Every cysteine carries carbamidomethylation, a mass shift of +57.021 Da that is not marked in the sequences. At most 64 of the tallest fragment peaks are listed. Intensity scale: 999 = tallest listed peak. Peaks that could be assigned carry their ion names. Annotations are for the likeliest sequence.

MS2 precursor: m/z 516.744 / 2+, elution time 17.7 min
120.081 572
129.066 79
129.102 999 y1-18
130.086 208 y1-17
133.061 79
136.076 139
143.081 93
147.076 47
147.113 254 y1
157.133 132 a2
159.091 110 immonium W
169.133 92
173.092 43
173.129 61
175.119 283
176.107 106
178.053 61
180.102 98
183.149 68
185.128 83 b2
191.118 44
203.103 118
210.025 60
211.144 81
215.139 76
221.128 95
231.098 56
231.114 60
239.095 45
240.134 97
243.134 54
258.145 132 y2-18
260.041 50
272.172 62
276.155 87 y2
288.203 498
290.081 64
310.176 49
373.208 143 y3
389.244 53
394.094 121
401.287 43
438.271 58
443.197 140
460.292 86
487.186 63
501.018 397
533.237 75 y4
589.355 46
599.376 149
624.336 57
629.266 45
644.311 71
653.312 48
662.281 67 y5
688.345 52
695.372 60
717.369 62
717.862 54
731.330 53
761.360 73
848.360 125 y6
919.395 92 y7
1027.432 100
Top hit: IAWECPEK (near certain, 99%)
Monoisotopic mass: 1031.4746 Da
Bond coverage: 7 of 7
Source protein: (E3-independent) E2 ubiquitin-conjugating enzyme (UBE2O, Q9C0C9)
Location: 366-373
Species: Homo sapiens
Order taken from the database: none

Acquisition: In terms of species, the sample is from Homo sapiens. Sample details: material: oocyte (single cell); time: germinal vesicle stage; treatment: none (immature). Digestion: trypsin. The spectra come from Q Exactive HF, and fragmentation was by HCD.